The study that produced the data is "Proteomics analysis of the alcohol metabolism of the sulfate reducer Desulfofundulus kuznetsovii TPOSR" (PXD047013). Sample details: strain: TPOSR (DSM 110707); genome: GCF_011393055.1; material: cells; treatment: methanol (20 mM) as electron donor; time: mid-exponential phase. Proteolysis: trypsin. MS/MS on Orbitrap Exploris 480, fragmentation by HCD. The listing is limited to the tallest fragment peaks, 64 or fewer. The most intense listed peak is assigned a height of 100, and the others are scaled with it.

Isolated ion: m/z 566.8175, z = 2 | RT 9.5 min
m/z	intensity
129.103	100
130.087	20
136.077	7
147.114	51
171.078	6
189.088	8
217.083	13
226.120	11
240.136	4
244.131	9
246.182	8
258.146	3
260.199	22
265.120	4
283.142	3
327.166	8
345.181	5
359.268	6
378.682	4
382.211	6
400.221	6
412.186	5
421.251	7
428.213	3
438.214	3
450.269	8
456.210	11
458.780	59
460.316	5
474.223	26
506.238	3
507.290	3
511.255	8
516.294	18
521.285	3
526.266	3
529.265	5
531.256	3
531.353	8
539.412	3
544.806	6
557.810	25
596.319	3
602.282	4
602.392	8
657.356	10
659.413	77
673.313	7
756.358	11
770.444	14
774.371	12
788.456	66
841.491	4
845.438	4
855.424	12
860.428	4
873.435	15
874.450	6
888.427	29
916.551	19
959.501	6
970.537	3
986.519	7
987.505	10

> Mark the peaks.
147.114 y1 +K
260.199 y2 +I
359.268 y3 +V
460.316 y4 +T
531.353 y5 +A
602.392 y6 +A
659.413 y7 +G
788.456 y8 +E
916.551 y9 +K
458.780 y9++
516.294 y10++ +D
217.083 b2 +TD
345.181 b3 +K
474.223 b4 +E
602.282 b6 +GA
673.313 b7 +A
774.371 b8 +T
873.435 b9 +V
986.519 b10 +I
129.103 y1-H2O
130.087 y1-NH3
770.444 y8-H2O
450.269 y9-NH3++
507.290 y10-H2O++
327.166 b3-H2O
456.210 b4-H2O
756.358 b8-H2O
378.682 b8-H2O++
855.424 b9-H2O
428.213 b9-H2O++
189.088 a2
845.438 a9
557.810 prec-H2O++
240.136 int. KE-H2O
244.131 int. DK
258.146 int. KE

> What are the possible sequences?
TDKEGAATVIK
Confidence in the match: 99%

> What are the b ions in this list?
b2, b3, b4, b6, b7, b8, b9 and b10.